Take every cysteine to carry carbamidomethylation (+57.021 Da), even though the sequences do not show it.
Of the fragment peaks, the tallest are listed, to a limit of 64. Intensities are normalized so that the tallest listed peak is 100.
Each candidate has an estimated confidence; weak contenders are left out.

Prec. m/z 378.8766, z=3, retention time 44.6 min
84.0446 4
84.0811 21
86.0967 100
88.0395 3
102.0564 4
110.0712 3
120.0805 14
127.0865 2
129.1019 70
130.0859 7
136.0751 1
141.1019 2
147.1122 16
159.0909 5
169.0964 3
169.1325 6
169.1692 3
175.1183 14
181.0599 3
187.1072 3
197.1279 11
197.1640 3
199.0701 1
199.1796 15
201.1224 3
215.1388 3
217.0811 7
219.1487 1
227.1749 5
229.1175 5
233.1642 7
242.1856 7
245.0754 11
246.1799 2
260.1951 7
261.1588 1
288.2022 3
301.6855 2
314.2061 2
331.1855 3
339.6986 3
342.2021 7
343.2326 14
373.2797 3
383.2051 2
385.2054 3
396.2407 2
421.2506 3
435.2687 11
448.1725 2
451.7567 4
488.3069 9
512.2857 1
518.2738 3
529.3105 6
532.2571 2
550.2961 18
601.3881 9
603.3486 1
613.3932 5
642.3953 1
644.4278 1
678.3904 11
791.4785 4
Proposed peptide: VDELKDFLR (99%)
Modifications: none
Precursor mass error: -0.1 ppm
Matched intensity: 43%
Measured neutral mass: 1133.608 Da
Ions assigned: 84.0446 immonium E-H2O; 84.0811 immonium K-NH3; 86.0967 immonium L/I; 88.0395 immonium D; 120.0805 immonium F; 175.1183 y(1); 187.1072 a(2); 288.2022 y(2); 331.1855 y(5)-NH3²⁺; 339.6986 y(5)²⁺; 396.2407 y(6)²⁺; 435.2687 y(3); 451.7567 y(7)-H2O²⁺; 518.2738 y(8)²⁺; 550.2961 y(4); 678.3904 y(5); 791.4785 y(6)

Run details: The material is from Phaeodactylum tricornutum. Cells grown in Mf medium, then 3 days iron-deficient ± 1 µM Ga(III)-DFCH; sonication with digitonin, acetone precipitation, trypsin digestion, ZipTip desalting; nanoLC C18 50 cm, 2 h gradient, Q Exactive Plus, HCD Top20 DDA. Sample details: material: cells. The peptides result from digestion with trypsin. Acquisition was done on Q Exactive Plus.